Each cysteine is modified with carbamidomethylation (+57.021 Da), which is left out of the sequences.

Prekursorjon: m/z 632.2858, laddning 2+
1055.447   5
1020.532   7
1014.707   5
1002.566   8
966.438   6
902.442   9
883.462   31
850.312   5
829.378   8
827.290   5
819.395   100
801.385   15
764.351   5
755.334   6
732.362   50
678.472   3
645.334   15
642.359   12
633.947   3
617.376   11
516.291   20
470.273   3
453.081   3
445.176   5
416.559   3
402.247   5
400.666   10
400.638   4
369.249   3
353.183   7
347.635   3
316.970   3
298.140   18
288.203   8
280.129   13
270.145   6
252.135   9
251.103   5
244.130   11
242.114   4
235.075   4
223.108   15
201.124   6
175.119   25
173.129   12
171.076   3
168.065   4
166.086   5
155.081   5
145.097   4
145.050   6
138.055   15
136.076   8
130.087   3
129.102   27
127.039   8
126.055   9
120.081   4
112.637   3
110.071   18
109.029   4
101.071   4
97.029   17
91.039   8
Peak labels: y1 175.119; y2 288.203; y3 402.247; y4 516.291; y5 645.334; y6 732.362; y7 819.395; y8 966.438; b3 298.140; b4 445.176; y7-H2O 801.385; b3-H2O 280.129; a2 171.076; a3 270.145; int M[+15.9949]S 235.075; immonium Q 101.071
Rank 1: [-17.0265]-QSVM[+15.9949]SSENNLR
Match confidence: secure, 99%
Next best: nothing close
Molecular formula: C49H82N16O21S
Theoretical neutral mass: 1262.5561 Da
Precursor error: +0.7 ppm
Matched intensity: 44%
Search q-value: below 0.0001
Stretches of unproven order: Q1-V3

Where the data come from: Taxon: Schistosoma mansoni. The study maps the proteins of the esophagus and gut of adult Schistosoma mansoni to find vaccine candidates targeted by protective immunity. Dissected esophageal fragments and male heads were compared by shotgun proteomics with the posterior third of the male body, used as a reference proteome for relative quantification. Experimental condition: material: esophageal fragment; time: adult, 45 days after mouse infection. Proteolysis was carried out with trypsin.